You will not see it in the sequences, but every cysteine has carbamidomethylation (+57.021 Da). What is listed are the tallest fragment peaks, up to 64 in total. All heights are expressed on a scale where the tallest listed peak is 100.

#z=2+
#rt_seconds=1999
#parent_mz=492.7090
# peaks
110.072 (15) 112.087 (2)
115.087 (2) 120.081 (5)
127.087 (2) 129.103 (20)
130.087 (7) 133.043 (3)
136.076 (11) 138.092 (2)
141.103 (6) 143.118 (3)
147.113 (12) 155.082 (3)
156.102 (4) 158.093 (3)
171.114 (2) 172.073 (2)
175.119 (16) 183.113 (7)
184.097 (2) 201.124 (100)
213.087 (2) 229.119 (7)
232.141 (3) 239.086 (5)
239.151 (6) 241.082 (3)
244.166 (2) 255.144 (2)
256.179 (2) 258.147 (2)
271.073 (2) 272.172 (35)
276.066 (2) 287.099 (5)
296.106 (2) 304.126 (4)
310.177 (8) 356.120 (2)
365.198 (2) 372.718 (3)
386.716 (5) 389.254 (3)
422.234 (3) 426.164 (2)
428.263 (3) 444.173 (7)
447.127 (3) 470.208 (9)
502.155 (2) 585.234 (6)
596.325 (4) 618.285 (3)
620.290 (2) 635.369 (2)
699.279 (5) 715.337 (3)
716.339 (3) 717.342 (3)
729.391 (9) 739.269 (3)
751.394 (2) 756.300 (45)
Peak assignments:
147.11  y1
310.18  y2
470.21  y3
585.23  y4
699.28  y5
756.30  y6
229.12  b2
129.10  y1-H2O
130.09  y1-NH3
739.27  y6-NH3
201.12  a2
258.15  a3
143.12  int(LG-CO)
171.11  int(LG)
172.07  int(GN)
276.07  int(DC)
287.10  int(GND)
447.13  int(GNDC)
133.04  imm(C(cam))
136.08  imm(Y)
Possible peptides:
1. DLGNDCYK | 0.99
Mods: only the fixed ones
Error: +1.6 ppm
Share of listed intensity explained: 56%
Bond coverage: 6 of 7
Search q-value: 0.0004
Taxon: Bombyx mori

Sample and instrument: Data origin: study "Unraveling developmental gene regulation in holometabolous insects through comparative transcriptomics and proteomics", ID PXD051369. This sample is of Bombyx mori origin. The sample: material: whole animal; time: pupa, day 3 post-pupation; stage: pupa. Protein digestion was performed with trypsin. The peptide ions were fragmented by HCD; the mass spectrometer was Orbitrap Exploris 480.